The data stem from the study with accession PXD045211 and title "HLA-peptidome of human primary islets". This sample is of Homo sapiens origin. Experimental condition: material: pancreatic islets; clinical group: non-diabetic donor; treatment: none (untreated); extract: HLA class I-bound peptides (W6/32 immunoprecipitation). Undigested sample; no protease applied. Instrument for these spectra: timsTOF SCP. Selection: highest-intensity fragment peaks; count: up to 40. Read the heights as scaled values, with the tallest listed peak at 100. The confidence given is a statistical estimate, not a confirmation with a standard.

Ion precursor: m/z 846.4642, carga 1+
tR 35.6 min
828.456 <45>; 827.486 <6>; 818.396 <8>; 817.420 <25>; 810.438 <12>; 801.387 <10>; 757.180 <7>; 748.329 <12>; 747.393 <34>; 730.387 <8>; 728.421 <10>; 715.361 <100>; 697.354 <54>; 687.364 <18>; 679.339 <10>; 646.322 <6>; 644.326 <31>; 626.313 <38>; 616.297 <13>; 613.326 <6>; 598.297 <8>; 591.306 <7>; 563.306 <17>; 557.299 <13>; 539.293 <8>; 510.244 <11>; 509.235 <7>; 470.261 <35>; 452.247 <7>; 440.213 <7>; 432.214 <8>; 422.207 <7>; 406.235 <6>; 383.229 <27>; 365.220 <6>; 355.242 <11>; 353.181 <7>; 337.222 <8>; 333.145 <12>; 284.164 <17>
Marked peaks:
| m/z | ion |
|---|---|
| 563.306 | y6 |
| 747.393 | y8 +PS |
| 284.164 | b3 +VPS |
| 383.229 | b4 +V |
| 470.261 | b5 +S |
| 557.299 | b6 +S |
| 644.326 | b7 +S |
| 715.361 | b8 +A |
| 365.220 | b4-18 |
| 452.247 | b5-18 |
| 539.293 | b6-18 |
| 626.313 | b7-18 |
| 697.354 | b8-18 |
| 687.364 | a8 |
| 828.456 | parent-18 |
| 333.145 | SSSA internal |
Plausible peptides:
1. VPSVSSSAL (high)
Chemical formula: C36H63N9O14 | Calculated mass: 845.4494 Da | Matched intensity: 68% | Bonds covered: 7 of 8 | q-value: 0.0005 | Organism: Homo sapiens